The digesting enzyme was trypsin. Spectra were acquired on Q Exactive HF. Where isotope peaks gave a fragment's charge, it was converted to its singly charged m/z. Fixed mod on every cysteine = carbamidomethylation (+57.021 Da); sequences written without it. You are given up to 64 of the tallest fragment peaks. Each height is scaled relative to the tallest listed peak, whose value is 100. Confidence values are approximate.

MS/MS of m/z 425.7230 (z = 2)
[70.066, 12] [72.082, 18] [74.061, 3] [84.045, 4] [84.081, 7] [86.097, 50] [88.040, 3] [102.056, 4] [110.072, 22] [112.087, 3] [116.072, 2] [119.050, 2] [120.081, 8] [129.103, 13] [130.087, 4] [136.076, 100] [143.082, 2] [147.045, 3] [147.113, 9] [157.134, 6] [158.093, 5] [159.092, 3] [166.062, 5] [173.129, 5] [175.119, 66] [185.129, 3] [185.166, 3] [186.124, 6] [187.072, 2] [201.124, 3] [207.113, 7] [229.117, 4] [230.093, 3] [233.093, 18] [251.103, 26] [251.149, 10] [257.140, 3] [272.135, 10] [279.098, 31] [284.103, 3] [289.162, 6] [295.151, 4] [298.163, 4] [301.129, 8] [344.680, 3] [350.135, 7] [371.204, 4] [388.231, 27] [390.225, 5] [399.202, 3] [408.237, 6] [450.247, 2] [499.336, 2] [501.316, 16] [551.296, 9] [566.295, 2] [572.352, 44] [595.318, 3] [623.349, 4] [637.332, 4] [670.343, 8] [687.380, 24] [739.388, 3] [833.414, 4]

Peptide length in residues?
7 residues.

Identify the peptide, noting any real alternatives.
YDALVNR, probability 0.99

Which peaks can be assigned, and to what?
imm. V = 72.082, imm. L/I = 86.097, imm. D = 88.040, imm. R-NH3 = 112.087, imm. Y = 136.076, internal AL-CO = 157.134, y1-NH3 = 158.093, y1 = 175.119, internal AL = 185.129, internal DA = 187.072, a2 = 251.103, y2-NH3 = 272.135, b2 = 279.098, y2 = 289.162, b3 = 350.135, y3-NH3 = 371.204, y3 = 388.231, y4 = 501.316, y5 = 572.352, y6 = 687.380

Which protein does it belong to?
Malate dehydrogenase (SMACR_07106, A0A8S8ZPP0), residues 202 to 208.

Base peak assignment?
m/z: 136.076 | Ion: imm. Y | Description: the immonium ion of tyrosine

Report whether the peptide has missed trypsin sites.
Missed cleavages: none.

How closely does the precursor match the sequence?
m/z (calc) = 425.7245; error = -3.5 ppm.